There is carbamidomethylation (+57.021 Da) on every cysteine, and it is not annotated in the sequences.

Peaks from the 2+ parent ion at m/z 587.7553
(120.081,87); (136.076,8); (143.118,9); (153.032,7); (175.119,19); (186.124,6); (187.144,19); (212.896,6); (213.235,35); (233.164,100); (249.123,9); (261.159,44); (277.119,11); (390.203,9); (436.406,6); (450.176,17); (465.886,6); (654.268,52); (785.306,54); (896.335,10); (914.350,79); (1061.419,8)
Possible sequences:
1) LFEMGFCDR | 99%
PTMs: only the fixed ones
Chemical formula: C51H75N13O15S2
Explained intensity: 83%
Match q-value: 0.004
From protein: Next to BRCA1 gene 1 protein (NBR1, Q14596)
Protein positions: 924-932
Protein's organism: Homo sapiens
Order not shown by the fragments: G5-F6, C7-D8
Matched peaks:
(120.081,87) (immonium F); (136.076,8) (?); (143.118,9) (?); (153.032,7) (?); (175.119,19) (y1+); (186.124,6) (?); (187.144,19) (?); (212.896,6) (?); (213.235,35) (?); (233.164,100) (a2+); (249.123,9) (internal-FE-CO); (261.159,44) (b2+); (277.119,11) (internal-FE); (390.203,9) (b3+); (436.406,6) (?); (450.176,17) (y3+); (465.886,6) (?); (654.268,52) (y5+); (785.306,54) (y6+); (896.335,10) (y7-H2O+); (914.350,79) (y7+); (1061.419,8) (y8+)

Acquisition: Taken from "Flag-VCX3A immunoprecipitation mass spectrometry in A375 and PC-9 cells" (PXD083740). The material is from Homo sapiens. Sample details: material: nuclear extract; genotype: doxycycline-inducible 3xFlag-VCX3A; extract: anti-Flag immunoprecipitate. Enzymatic digestion was performed using trypsin. Fragmentation by HCD; spectra measured on Q Exactive HF.